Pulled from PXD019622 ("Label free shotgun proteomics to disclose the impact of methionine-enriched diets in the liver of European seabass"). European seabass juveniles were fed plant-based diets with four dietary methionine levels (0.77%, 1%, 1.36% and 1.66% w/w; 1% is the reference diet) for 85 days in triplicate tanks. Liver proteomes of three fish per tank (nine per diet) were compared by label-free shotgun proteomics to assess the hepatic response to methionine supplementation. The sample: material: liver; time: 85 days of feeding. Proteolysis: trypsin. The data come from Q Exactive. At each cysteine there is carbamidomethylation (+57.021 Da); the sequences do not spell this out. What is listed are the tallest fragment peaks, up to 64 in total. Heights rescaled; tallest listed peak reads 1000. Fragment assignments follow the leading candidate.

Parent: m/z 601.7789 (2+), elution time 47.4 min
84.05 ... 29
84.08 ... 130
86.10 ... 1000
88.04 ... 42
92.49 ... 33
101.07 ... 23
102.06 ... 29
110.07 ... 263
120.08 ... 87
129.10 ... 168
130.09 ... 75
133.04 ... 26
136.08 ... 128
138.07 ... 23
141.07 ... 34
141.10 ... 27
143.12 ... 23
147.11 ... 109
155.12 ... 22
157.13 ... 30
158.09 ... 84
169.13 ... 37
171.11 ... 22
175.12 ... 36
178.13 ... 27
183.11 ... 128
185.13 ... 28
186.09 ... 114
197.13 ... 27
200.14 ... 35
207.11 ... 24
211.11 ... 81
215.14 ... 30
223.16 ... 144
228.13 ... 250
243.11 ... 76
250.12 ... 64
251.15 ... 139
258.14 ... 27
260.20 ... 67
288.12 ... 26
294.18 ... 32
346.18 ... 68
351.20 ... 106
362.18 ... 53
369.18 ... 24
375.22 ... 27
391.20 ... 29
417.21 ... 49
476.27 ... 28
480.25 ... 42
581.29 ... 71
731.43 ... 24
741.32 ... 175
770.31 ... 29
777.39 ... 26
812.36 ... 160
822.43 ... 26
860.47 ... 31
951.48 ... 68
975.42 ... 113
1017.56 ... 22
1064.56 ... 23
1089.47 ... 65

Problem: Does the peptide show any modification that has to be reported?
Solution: None to report.

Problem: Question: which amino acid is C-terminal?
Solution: Residue: lysine (K).

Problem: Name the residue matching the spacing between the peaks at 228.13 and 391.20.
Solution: Taking the difference yields 163.07, in agreement with tyrosine (Y), residue mass 163.06.

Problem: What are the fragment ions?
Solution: [(147.11, "y1"), (294.18, "y2"), (351.20, "y3"), (480.25, "y4"), (581.29, "y5"), (741.32, "y6"), (812.36, "y7"), (975.42, "y8"), (1089.47, "y9"), (228.13, "b2"), (391.20, "b3"), (129.10, "y1-18"), (130.09, "y1-17"), (211.11, "b2-17"), (200.14, "a2"), (288.12, "int. TEG"), (84.05, "immonium E-18"), (84.08, "immonium K-17"), (86.10, "immonium L/I"), (102.06, "immonium E"), (120.08, "immonium F"), (133.04, "immonium C(cam)"), (136.08, "immonium Y")]

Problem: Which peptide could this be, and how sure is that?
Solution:
1. INYACTEGFK [99%]